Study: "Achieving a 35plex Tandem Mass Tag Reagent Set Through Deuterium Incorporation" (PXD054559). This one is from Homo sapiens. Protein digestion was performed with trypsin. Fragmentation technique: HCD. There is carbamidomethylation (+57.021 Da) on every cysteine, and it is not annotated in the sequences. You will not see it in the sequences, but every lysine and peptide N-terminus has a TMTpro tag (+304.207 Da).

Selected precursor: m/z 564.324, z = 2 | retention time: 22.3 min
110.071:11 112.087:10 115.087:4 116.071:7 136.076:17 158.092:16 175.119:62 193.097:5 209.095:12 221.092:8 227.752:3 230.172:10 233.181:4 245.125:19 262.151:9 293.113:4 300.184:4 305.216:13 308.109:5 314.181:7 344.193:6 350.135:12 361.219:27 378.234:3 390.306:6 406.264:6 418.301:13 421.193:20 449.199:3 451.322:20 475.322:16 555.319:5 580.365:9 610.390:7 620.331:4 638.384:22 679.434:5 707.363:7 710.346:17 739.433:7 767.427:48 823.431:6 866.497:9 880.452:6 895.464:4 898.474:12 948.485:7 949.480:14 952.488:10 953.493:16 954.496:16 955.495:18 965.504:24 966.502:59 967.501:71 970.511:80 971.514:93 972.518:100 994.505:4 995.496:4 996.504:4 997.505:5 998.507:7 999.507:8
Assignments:
175.119,y1
262.151,y2
361.219,y3
710.346,y6
418.301,b1
475.322,b2
638.384,b3
767.427,b4
866.497,b5
158.092,y1-NH3
245.125,y2-NH3
344.193,y3-NH3
390.306,a1
610.390,a3
739.433,a4
555.319,prec-H2O^2
350.135,internal-GYE
112.087,imm. R-NH3
136.076,imm. Y
305.216,whole tag
Candidate sequences:
1. LGYEVSR (0.99)
Modifications: only the fixed ones | Molecular formula: C44[13C]7H83N11[15N]2O15 | Calculated monoisotopic mass: 1126.6307 Da | Share of listed intensity explained: 32% | Bonds covered: 6 of 6 | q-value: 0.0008 | Organism: Homo sapiens | Neutral mass: 1126.633 Da